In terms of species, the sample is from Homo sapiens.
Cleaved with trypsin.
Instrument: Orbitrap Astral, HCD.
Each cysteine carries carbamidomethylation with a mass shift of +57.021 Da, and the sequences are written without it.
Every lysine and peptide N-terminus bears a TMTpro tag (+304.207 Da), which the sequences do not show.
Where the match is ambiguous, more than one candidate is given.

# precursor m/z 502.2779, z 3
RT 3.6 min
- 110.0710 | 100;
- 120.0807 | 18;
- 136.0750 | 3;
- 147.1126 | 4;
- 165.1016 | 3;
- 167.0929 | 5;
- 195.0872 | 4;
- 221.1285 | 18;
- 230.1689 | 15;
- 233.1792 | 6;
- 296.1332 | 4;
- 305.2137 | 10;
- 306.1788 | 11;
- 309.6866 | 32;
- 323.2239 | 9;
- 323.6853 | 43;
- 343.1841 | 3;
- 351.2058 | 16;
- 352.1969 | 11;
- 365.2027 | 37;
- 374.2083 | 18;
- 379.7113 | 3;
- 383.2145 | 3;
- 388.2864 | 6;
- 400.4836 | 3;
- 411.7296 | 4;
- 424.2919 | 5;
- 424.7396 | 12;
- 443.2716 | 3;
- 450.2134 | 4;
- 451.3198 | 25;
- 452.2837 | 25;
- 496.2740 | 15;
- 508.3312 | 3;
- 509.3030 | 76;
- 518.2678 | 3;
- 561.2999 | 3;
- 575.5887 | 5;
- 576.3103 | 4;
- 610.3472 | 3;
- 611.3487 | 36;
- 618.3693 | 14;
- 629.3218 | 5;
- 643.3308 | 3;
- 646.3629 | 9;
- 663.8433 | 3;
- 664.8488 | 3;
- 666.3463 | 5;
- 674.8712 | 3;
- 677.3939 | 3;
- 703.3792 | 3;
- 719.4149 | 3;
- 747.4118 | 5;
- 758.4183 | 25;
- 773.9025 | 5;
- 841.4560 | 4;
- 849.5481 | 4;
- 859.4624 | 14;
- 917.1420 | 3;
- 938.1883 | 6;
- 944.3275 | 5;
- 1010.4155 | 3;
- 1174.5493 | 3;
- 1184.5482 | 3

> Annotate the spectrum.
451.3198 -> y1; 611.3487 -> y2; 306.1788 -> y2++; 758.4183 -> y3; 379.7113 -> y3++; 859.4624 -> y4; 452.2837 -> b1; 509.3030 -> b2; 646.3629 -> b3; 323.6853 -> b3++; 747.4118 -> b4; 374.2083 -> b4++; 841.4560 -> y4-H2O; 518.2678 -> y6-H2O++; 365.2027 -> b4-H2O++; 424.2919 -> a1; 618.3693 -> a3; 719.4149 -> a4; 496.2740 -> p-H2O+++; 167.0929 -> int(GH-CO); 195.0872 -> int(GH); 296.1332 -> int(GHT); 110.0710 -> imm. H; 120.0807 -> imm. F; 305.2137 -> tag ion

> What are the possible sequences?
FGHTFCK (prob. 0.99)

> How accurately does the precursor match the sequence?
Theory gives m/z 502.2791; the error is then -2.3 ppm.

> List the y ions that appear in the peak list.
y1, y2, y3 and y4.

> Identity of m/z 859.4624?
m/z 859.4624 is due to y4, that is, the last 4 residues (TFCK), charge 1+.

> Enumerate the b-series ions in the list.
b1, b2, b3 and b4.